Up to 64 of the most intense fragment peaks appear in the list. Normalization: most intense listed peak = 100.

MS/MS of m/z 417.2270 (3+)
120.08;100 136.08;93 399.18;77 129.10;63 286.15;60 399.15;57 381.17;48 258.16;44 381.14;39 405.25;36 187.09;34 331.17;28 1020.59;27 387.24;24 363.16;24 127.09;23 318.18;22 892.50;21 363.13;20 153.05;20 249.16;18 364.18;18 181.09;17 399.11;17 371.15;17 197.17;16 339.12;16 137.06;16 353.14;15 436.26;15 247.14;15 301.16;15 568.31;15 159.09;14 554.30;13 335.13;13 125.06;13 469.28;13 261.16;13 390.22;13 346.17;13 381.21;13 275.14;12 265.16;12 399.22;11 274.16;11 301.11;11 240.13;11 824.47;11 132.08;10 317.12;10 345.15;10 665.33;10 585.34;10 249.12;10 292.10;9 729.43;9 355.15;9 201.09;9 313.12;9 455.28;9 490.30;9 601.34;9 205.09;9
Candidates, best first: {"KYLYQKIM[Oxidation]F": "99%"}
Modifications: oxidation on M8
Monoisotopic mass: 1248.6577 Da
Explained intensity: 28%
Bond coverage: 5 of 8
From protein: Pescadillo homolog (PES1, O00541)
Species: Homo sapiens
Precursor neutral mass: 1248.659 Da
Order not fixed by the main ion series: K1-L3, M8-F9
Fragment annotation: 120.08 imm(F) | 136.08 imm(Y) | 249.12 y2-64 | 274.16 b2-18 | 275.14 b2-17 | 313.12 y2 | 387.24 b3-18 | 405.25 b3 | 469.28 b7(2+) | 490.30 y4-64 | 554.30 y4 | 568.31 b4 | 665.33 y5-17 | 824.47 b6 | 1020.59 b8-64

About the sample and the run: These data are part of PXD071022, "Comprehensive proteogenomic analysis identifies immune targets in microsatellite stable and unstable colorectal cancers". Taxon: Homo sapiens. Sample conditions: material: primary tumor tissue (sigmoid colon); clinical group: colon adenocarcinoma; extract: HLA class I peptides (W6/32 immunoprecipitation). Enzyme: none (no digestion step). MS instrument: Orbitrap Ascend.